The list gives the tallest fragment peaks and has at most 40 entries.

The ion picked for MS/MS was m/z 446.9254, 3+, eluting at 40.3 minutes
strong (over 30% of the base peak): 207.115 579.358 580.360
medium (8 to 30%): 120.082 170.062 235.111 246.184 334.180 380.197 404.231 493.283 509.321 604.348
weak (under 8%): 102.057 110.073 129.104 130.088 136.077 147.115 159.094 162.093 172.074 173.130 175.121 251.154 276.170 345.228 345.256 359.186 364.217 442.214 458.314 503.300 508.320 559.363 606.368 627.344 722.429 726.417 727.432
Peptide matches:
#1 LHELLETVQTR: 99%
Modifications: none
Chemical formula: C58H99N17O19
Calculated monoisotopic mass: 1337.7303 Da
Precursor error: +17.9 ppm
Share of listed intensity explained: 18%
Protein match: Uncharacterized protein (KII88_01555, A0AB35FXM3)
Protein positions: 105-115
Species: Leuconostoc gelidum
Neutral mass: 1337.754 Da
Identified fragments:
mz,ion
175.121,y1
276.170,y2
404.231,y3
503.300,y4
604.348,y5
251.154,b2
380.197,b3
493.283,b4
606.368,b5
102.057,immonium E
110.073,immonium H
Apparently also in the isolation window: GNYTLGIR [z=2] - b2 172.074, y3 345.228, y4 458.314, y5 559.363, y6 722.429

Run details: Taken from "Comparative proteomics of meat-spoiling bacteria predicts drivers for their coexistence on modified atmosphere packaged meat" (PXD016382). Recorded for this sample: material: bacterial cells; medium: meat simulation medium; time: exponential growth phase. Protein digestion was performed with trypsin. MS2 spectra: HCD, acquired on Q Exactive HF-X.